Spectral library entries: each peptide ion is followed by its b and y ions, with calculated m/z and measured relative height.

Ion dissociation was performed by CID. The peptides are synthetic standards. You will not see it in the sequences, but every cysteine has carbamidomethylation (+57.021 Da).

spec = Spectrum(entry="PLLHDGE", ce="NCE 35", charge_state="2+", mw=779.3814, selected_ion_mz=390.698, peak_list=[(148.060, 20, "y1"), (205.082, 19, "y2"), (211.144, 31, "b2"), (229.088, 2, "y4^2"), (231.147, 6, "b4^2"), (288.661, 26, "b5^2"), (317.171, 26, "b6^2"), (320.109, 18, "y3"), (324.228, 11, "b3"), (342.172, 9, "y6^2"), (457.168, 20, "y4"), (461.287, 85, "b4"), (570.252, 100, "y5"), (576.314, 32, "b5"), (633.336, 15, "b6"), (683.336, 40, "y6")])

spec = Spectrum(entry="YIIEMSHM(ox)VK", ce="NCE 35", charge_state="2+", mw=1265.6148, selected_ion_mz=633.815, peak_list=[(246.181, 3, "y2"), (277.155, 37, "b2"), (374.678, 10, "y6^2"), (390.239, 9, "b3"), (393.217, 10, "y3"), (437.710, 1, "b7^2"), (439.199, 5, "y7^2"), (495.741, 100, "y8^2"), (511.228, 5, "b8^2"), (519.281, 15, "b4"), (530.276, 17, "y4"), (552.283, 13, "y9^2"), (560.762, 3, "b9^2"), (617.308, 33, "y5"), (650.322, 3, "b5"), (737.354, 2, "b6"), (748.348, 39, "y6"), (874.413, 9, "b7"), (877.391, 53, "y7"), (990.475, 75, "y8"), (1021.448, 33, "b8"), (1103.559, 2, "y9"), (1120.517, 18, "b9")])

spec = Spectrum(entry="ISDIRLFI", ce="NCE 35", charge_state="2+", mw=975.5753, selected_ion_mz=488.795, peak_list=[(201.123, 8, "b2"), (279.170, 34, "y2"), (316.150, 2, "b3"), (349.713, 2, "b6^2"), (392.254, 6, "y3"), (423.248, 100, "b7^2"), (429.234, 1, "b4"), (432.253, 4, "y7^2"), (548.355, 6, "y4"), (585.336, 8, "b5"), (661.440, 4, "y5"), (698.420, 50, "b6"), (776.466, 28, "y6"), (845.488, 47, "b7"), (863.499, 12, "y7")])